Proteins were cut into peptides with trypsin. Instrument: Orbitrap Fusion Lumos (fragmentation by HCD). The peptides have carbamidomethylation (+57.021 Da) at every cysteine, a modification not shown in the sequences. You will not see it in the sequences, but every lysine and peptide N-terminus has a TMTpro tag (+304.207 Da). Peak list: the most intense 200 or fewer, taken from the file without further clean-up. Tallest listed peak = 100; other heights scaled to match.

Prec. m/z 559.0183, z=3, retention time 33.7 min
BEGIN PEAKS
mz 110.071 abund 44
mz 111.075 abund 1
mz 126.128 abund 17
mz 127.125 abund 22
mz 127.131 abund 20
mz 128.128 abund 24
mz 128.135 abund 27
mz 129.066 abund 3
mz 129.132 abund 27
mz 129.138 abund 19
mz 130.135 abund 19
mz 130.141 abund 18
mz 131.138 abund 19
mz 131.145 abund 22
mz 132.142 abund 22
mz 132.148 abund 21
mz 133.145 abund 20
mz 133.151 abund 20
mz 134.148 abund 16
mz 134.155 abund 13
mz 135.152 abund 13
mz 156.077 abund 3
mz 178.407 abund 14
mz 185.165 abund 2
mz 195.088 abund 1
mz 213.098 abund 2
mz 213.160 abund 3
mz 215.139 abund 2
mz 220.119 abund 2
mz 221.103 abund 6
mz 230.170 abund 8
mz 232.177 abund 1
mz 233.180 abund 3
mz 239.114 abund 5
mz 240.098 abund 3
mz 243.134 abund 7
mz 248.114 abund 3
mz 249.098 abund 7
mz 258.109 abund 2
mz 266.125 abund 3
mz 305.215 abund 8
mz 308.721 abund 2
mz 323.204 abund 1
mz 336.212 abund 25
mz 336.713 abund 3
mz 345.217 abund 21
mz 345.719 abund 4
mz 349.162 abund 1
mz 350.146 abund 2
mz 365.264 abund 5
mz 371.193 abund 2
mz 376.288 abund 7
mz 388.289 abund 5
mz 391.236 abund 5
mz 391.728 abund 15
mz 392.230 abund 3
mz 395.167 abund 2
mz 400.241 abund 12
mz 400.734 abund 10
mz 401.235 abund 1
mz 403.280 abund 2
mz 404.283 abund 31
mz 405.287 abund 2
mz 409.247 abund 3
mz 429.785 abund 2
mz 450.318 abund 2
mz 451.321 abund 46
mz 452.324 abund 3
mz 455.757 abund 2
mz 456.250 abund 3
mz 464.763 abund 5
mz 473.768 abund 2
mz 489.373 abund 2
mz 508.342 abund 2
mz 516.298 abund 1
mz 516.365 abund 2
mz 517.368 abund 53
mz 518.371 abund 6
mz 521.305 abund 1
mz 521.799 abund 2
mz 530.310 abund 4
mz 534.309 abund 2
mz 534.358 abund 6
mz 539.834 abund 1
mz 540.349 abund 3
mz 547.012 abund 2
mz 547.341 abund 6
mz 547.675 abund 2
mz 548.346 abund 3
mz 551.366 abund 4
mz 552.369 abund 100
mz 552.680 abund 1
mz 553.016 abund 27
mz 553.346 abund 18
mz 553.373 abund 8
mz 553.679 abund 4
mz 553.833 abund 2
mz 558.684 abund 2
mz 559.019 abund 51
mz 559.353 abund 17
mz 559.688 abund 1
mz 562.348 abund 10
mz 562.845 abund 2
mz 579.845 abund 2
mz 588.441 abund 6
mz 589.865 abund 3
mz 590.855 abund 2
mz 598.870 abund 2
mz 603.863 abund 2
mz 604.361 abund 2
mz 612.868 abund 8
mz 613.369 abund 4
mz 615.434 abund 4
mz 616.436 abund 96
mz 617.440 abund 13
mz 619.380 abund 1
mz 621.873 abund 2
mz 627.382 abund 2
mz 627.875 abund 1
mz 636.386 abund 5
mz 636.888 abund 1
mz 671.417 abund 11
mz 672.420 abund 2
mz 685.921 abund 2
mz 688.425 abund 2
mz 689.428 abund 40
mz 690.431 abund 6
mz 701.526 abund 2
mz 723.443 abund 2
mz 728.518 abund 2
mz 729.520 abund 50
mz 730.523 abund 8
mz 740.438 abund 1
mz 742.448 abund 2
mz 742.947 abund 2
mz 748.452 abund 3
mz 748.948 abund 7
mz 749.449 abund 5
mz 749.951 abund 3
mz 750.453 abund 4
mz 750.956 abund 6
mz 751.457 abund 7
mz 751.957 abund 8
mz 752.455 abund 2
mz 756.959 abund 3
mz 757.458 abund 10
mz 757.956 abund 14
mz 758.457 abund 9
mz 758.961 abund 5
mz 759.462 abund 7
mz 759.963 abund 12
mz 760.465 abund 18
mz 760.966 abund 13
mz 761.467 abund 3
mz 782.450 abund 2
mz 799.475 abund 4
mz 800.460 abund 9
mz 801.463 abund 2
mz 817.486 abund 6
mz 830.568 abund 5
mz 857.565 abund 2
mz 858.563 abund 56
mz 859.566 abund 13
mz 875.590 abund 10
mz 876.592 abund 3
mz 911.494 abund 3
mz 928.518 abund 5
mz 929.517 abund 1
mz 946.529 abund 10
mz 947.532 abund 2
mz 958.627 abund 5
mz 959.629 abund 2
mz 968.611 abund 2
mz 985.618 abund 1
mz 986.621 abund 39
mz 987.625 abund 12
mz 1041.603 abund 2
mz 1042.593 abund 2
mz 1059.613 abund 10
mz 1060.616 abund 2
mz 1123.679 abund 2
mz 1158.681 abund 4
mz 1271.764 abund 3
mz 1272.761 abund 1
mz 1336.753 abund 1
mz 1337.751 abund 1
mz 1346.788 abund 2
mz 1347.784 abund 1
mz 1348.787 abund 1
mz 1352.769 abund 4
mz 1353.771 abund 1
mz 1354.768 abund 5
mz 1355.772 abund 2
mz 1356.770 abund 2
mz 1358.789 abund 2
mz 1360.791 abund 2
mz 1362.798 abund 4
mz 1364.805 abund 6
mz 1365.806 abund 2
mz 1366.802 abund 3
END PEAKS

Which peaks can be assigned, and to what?
y1 (451.32), y2 (552.37), y3 (689.43), y3²⁺ (345.22), y4 (817.49), y4²⁺ (409.25), y5 (946.53), y5²⁺ (473.77), y6 (1059.61), y6²⁺ (530.31), y7 (1158.68), y7²⁺ (579.85), y8 (1271.76), y8²⁺ (636.39), b1 (404.28), b2 (517.37), b3 (616.44), b4 (729.52), b5 (858.56), b6 (986.62), b7 (1123.68), b7²⁺ (562.35), b8²⁺ (612.87), y2-H2O (534.36), y3-H2O (671.42), y3-H2O²⁺ (336.21), y4-H2O (799.48), y4-NH3 (800.46), y4-H2O²⁺ (400.24), y4-NH3²⁺ (400.73), y5-H2O (928.52), y5-H2O²⁺ (464.76), y6-H2O (1041.60), y6-NH3 (1042.59), y6-H2O²⁺ (521.31), y6-NH3²⁺ (521.80), y8-H2O²⁺ (627.38), y8-NH3²⁺ (627.88), b6-H2O (968.61), b7-NH3²⁺ (553.83), b8-H2O²⁺ (603.86), a1 (376.29), a2 (489.37), a3 (588.44), a4 (701.53), a5 (830.57), a6 (958.63), p-H2O³⁺ (553.02), p³⁺ (559.02), int. LV-CO (185.17), int. LV (213.16), int. LE-CO (215.14), int. HT-H2O (221.10), int. HT (239.11), int. EQ-H2O (240.10), int. LE (243.13), int. EQ (258.11), int. QH (266.13), int. LEQ (371.19), int. EQH (395.17), immonium H (110.07), tag ion (305.22), reporter ion (126.13), reporter ion (127.13), reporter ion (127.13), reporter ion (128.13), reporter ion (128.14), reporter ion (129.13), reporter ion (129.14), reporter ion (130.14), reporter ion (130.14), reporter ion (131.14), reporter ion (131.15), reporter ion (132.14), reporter ion (132.15), reporter ion (133.15), reporter ion (133.15), reporter ion (134.15), reporter ion (134.16), reporter ion (135.15), immonium H isotope (111.08), y3-H2O²⁺ isotope (336.71), y3²⁺ isotope (345.72), y4-NH3²⁺ isotope (401.24), b1 isotope (405.29), y1 isotope (452.32), b2 isotope (518.37), p-H2O³⁺ isotope (553.35), p-H2O³⁺ 2nd isotope (553.68), p³⁺ isotope (559.35), p³⁺ 2nd isotope (559.69), b7²⁺ isotope (562.85), b8-H2O²⁺ isotope (604.36), b8²⁺ isotope (613.37), b3 isotope (617.44), y8²⁺ isotope (636.89), y3-H2O isotope (672.42), y3 isotope (690.43), b4 isotope (730.52), y4-NH3 isotope (801.46), b5 isotope (859.57), y5-H2O isotope (929.52), y5 isotope (947.53), a6 isotope (959.63), b6 isotope (987.63), y6 isotope (1060.62), y8 isotope (1272.76)

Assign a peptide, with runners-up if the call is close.
VLVLEQHTK [firm, 99%]

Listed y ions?
y1, y2, y3, y4, y5, y6, y7 and y8.